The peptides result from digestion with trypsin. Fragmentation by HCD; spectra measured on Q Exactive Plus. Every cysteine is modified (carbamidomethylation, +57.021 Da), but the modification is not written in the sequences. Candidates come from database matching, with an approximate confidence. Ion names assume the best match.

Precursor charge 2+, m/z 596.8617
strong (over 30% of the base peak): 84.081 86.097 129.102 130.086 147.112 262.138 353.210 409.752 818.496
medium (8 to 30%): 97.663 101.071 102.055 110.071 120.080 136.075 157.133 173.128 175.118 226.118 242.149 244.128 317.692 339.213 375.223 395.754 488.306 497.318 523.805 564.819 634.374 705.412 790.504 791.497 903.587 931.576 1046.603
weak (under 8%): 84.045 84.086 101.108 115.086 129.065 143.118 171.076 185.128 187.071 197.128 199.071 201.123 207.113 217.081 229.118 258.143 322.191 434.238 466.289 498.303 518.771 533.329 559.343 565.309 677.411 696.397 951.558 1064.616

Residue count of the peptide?
It contains 11 residues.

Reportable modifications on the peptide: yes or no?
No modifications to list.

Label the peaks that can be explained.
147.11 (y1), 262.14 (y2), 375.22 (y3), 488.31 (y4), 559.34 (y5), 696.40 (y6), 129.07 (b2), 242.15 (b3), 497.32 (b5), 634.37 (b6), 317.69 (b6^2+), 705.41 (b7), 353.21 (b7^2+), 818.50 (b8), 409.75 (b8^2+), 931.58 (b9), 466.29 (b9^2+), 1046.60 (b10), 523.81 (b10^2+), 129.10 (y1-18), 130.09 (y1-17), 244.13 (y2-18), 101.07 (a2), 790.50 (a8), 903.59 (a9), 157.13 (internal AI-28), 185.13 (internal AI), 201.12 (internal LD-28), 229.12 (internal LD), 84.08 (immonium K-17), 86.10 (immonium L/I), 101.11 (immonium K), 110.07 (immonium H)

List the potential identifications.
GAIVRHAILDK
Confidence in the match: 0.99

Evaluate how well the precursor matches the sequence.
The deviation from the calculated m/z of 596.8617 is 0.0 ppm.

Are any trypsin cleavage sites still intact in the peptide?
1 missed, following R5.

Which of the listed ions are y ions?
y1, y2, y3, y4, y5 and y6.

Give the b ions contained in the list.
b2, b3, b5, b6, b7, b8, b9 and b10.